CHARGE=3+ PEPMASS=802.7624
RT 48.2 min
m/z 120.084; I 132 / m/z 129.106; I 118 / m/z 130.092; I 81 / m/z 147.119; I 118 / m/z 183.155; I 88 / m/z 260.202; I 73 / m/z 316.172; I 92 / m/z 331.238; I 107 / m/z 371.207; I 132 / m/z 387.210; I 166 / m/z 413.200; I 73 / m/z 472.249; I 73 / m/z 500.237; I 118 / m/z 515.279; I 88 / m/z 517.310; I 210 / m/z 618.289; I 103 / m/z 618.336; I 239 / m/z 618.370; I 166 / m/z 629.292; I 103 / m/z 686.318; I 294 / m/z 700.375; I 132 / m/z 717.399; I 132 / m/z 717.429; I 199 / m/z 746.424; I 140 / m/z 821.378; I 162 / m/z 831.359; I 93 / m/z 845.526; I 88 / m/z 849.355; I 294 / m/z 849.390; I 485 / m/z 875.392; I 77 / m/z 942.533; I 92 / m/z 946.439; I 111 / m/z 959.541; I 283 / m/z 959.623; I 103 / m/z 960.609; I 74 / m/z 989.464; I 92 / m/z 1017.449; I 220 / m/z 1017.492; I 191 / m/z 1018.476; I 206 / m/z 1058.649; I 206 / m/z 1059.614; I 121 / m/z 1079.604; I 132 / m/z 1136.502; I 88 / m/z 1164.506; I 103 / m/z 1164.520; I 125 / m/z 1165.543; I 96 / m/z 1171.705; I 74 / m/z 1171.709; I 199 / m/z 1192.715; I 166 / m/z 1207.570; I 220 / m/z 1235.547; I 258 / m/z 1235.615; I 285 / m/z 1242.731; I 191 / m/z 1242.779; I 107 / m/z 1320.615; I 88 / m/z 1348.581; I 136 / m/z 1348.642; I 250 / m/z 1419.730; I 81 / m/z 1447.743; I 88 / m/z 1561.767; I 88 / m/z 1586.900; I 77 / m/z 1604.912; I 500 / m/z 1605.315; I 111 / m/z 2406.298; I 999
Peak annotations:
y2	260.202
y3	331.238
y5	517.310
y6	618.336
y7	717.429
y8	845.526
y9	959.541
y10	1058.649
y11	1171.705
y12	1242.731
b3	371.207
b4	500.237
b5	629.292
b6	686.318
b7	849.390
b8	946.439
b9	1017.449
b10	1164.520
b11	1235.547
b11 2+	618.289
b12	1348.642
b13	1447.743
b14	1561.767
y1-H2O	129.106
y7-NH3	700.375
y9-NH3	942.533
b7-H2O	831.359
a4	472.249
a7	821.378
a9	989.464
a11	1207.570
a13	1419.730
parent	2406.298
internal-PAF	316.172
internal-PAFA	387.210
Top hit: VRDEEGYPAFALVNKVTGEALK
Estimated confidence: almost certain, 99%
Mods: none; Elemental formula: C108H172N28O34; Calculated monoisotopic mass: 2405.2591 Da; Precursor error: +2.6 ppm; Order not shown by the fragments: V1-D3, G18-E19, L21-K22

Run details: Organisms in this study: Arabidopsis thaliana and Zea mays. Sucrose-gradient flotation centrifugation of membranes, optional free-flow electrophoresis fractionation, acetone precipitation, overnight trypsin digestion; nanoLC on C18 ChromXP trap and analytical columns (120 min) coupled to a TripleTOF 5600 plus. The digest was prepared with trypsin. Instrument for these spectra: TripleTOF 5600.